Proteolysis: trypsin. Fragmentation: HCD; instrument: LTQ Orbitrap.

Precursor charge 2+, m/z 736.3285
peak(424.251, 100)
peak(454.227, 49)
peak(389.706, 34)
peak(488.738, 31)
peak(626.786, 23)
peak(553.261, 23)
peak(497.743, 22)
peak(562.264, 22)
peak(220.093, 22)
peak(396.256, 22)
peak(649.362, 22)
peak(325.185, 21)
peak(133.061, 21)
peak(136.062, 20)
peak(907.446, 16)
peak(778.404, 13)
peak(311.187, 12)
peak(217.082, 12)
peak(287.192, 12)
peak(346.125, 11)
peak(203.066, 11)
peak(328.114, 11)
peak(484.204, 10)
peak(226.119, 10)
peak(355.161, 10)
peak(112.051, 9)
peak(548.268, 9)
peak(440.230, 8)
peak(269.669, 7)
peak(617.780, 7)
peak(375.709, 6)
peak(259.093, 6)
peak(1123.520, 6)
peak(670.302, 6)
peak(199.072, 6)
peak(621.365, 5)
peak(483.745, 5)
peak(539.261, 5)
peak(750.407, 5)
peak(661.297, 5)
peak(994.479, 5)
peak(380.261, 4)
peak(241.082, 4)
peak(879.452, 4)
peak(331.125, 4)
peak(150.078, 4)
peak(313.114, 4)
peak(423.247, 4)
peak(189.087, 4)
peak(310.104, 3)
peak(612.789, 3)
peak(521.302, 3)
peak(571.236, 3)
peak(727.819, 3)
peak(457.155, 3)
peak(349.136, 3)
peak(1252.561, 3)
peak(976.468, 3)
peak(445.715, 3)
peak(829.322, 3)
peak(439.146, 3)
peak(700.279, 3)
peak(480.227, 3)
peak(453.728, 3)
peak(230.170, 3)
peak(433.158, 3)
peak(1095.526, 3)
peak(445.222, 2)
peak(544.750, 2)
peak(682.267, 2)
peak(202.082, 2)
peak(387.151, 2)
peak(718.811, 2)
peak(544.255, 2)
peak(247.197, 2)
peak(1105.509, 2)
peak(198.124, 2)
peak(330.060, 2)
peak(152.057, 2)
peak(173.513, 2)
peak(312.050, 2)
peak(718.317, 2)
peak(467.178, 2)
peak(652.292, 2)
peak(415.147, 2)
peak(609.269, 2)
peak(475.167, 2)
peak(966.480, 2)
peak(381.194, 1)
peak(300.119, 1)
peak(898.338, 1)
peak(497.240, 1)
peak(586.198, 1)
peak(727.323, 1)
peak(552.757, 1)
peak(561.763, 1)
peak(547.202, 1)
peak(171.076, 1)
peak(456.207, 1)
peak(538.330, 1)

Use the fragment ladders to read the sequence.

For the precursor at m/z 736.3285 in charge state 2+, the neutral mass is 1470.642 Da.

Series: y; read from: C-terminus; start: water plus a proton (19.018):
y1 133.061: +114.043 = N
y2 220.093: +87.032 = S
y3 349.136: +129.043 = E
Last y ion to MH+: 1122.51 = an unassigned stretch

b fragments, read from the N-terminus, starting with one proton (1.007):
b1 287.192: +286.185 = G with the terminal +229.16
b2 424.251: +137.059 = H
b3 521.302: +97.051 = P
b4 649.362: +128.060 = Q
b5 778.404: +129.042 = E
b6 907.446: +129.042 = E
b7 994.479: +87.033 = S
b8 1123.520: +129.041 = E
b9 1252.561: +129.041 = E
Delta (MH+ - H2O - last b): 201.08 = a gap that may be N + S (this step gives no order)

[+229.1629]-GHPQEESEESN matches; calculated mass 1470.643 Da.

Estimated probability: 99%
Fragment assignments: 133.061: y1, 189.087: internal ES-CO, 198.124: internal PQ-CO, 199.072: internal ES-H2O, 202.082: y2-H2O, 203.066: y2-NH3, 217.082: internal ES, 220.093: y2, 226.119: internal PQ, 230.170: intact tag, 241.082: internal EE-H2O, 259.093: internal EE, 287.192: b1, 328.114: internal EES-H2O, 331.125: y3-H2O, 346.125: internal EES, 349.136: y3, 355.161: internal PQE, 381.194: b5-NH3 2+, 387.151: internal QEE, 389.706: b5 2+, 396.256: a2, 424.251: b2, 433.158: internal SEES, 445.222: b6-H2O 2+, 445.715: b6-NH3 2+, 454.227: b6 2+, 475.167: internal EESE, 484.204: internal PQEE, 488.738: b7-H2O 2+, 497.743: b7 2+, 521.302: b3, 547.202: y5-H2O, 553.261: b8-H2O 2+, 562.264: b8 2+, 571.236: internal PQEES, 617.780: b9-H2O 2+, 621.365: a4, 626.786: b9 2+, 649.362: b4, 661.297: b10-H2O 2+, 670.302: b10 2+, 700.279: internal PQEESE, 727.323: parent-H2O 2+, 727.819: parent-NH3 2+, 750.407: a5, 778.404: b5, 879.452: a6, 907.446: b6, 966.480: a7, 976.468: b7-H2O, 994.479: b7, 1095.526: a8, 1105.509: b8-H2O, 1123.520: b8, 1252.561: b9